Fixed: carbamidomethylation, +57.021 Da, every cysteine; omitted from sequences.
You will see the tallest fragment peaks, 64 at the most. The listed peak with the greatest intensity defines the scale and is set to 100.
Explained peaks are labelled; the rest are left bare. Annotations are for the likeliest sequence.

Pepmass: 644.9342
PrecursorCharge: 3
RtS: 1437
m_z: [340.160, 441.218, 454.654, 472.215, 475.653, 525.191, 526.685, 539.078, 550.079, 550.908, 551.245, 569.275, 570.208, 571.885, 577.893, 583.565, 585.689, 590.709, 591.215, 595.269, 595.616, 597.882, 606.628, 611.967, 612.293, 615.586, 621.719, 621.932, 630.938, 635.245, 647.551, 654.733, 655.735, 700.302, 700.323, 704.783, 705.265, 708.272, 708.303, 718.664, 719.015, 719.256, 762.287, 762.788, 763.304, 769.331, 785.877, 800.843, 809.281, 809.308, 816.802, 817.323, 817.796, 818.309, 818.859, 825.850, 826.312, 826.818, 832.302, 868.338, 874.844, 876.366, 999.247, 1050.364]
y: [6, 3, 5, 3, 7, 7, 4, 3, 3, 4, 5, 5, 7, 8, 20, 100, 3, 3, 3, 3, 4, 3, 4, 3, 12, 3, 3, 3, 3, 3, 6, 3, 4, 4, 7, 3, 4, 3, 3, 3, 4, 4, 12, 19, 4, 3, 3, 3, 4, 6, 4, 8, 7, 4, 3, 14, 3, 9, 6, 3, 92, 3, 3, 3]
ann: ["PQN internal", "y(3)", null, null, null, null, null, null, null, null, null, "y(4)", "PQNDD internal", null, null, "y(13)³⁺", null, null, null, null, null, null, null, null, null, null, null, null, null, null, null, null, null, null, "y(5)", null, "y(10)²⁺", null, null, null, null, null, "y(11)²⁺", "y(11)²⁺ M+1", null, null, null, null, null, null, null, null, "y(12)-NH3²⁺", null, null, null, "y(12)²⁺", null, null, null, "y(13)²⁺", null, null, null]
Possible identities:
* ALPQNDDHY[+79.9663]VMQEHR - 99%
Modified residues: phosphorylation on Y9; Formula: C78H118N25O29PS; Precursor error: -9.2 ppm; Share of listed intensity explained: 52%; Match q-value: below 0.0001; Taxon: Homo sapiens

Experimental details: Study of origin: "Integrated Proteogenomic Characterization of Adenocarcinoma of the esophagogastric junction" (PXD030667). The sample originates from Homo sapiens. Cleaved with trypsin. Spectra from autoflex.